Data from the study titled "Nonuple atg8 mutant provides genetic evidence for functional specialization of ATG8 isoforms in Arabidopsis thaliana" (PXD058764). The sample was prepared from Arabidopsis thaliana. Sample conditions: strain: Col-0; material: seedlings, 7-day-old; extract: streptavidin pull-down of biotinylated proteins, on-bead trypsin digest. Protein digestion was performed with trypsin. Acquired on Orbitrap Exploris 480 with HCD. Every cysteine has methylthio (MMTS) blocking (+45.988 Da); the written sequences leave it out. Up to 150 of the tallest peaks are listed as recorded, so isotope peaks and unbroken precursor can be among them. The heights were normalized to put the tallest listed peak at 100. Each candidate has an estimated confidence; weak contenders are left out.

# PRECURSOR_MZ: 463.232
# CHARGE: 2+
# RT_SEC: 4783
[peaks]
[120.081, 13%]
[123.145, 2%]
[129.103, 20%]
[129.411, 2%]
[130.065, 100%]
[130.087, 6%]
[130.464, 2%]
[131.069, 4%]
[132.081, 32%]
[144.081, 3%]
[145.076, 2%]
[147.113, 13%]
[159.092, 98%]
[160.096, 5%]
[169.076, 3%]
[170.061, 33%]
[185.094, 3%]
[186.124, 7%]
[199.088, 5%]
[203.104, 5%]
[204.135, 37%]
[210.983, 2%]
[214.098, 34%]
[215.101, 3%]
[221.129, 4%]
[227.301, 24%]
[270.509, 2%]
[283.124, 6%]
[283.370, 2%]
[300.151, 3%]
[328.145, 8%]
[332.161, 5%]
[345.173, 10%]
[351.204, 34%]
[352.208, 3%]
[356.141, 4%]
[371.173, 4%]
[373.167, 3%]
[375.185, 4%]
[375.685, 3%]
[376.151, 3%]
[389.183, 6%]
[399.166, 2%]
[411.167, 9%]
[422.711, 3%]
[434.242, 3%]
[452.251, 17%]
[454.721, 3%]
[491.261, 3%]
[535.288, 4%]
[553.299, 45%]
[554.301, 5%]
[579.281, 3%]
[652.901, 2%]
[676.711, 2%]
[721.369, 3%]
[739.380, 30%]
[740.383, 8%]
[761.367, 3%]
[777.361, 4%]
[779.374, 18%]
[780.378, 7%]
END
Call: WWTTFGK (0.99)
Molecular formula: C47H60N10O10
Calculated monoisotopic mass: 924.4494 Da
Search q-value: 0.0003
Residues whose order the peaks leave open: none
Assignments: {"120.081": "F immonium", "129.103": "y1-H2O", "130.087": "y1-NH3", "147.113": "y1", "159.092": "W immonium", "160.096": "W immonium iso1", "185.094": "TT-H2O internal", "186.124": "y2-H2O", "203.104": "TT internal", "204.135": "y2", "345.173": "a2", "351.204": "y3", "352.208": "y3 iso1", "371.173": "WTT-H2O internal", "373.167": "b2", "389.183": "WTT internal", "434.242": "y4-H2O", "452.251": "y4", "454.721": "prec-NH3(2+)", "535.288": "y5-H2O", "553.299": "y5", "554.301": "y5 iso1", "721.369": "y6-H2O", "739.380": "y6", "740.383": "y6 iso1"}